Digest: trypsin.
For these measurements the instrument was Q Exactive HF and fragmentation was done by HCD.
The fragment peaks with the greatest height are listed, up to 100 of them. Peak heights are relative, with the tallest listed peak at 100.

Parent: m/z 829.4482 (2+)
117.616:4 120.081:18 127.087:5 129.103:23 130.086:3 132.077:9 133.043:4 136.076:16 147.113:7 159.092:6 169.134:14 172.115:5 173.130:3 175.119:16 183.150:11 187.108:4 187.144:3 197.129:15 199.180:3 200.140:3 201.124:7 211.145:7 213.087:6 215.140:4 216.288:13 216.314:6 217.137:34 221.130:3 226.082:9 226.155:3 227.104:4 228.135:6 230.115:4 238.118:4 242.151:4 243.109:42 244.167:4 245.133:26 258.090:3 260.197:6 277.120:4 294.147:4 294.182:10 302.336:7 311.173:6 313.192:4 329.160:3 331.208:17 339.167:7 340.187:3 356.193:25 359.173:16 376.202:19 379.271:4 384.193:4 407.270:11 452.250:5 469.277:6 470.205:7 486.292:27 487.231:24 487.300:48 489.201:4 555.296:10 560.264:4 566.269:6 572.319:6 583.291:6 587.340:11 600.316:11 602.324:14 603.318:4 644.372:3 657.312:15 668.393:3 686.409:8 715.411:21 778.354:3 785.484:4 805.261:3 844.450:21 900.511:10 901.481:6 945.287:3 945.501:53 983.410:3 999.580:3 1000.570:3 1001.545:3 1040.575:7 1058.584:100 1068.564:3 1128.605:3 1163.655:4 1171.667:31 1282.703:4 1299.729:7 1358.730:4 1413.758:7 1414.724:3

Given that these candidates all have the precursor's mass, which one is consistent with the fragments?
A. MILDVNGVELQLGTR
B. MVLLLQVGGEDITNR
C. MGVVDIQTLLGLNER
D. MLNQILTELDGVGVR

Pick D, MLNQILTELDGVGVR. Series b and y, matched ions: 4 for A, 2 for B, 1 for C and 15 for D.

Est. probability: 0.99
Annotation: 175.119 y1; 331.208 y3; 487.300 y5; 602.324 y6; 715.411 y7; 844.450 y8; 945.501 y9; 1058.584 y10; 1171.667 y11; 1299.729 y12; 1413.758 y13; 245.133 b2; 359.173 b3; 487.231 b4; 600.316 b5; 1040.575 y10-H2O; 1282.703 y12-NH3; 470.205 b4-NH3; 583.291 b5-NH3; 217.137 a2; 572.319 a5; 187.144 int(LT-CO); 197.129 int(LT-H2O); 200.140 int(LN-CO); 215.140 int(LT); 228.135 int(LN); 242.151 int(QI); 243.109 int(NQ); 356.193 int(LNQ); 469.277 int(LNQI)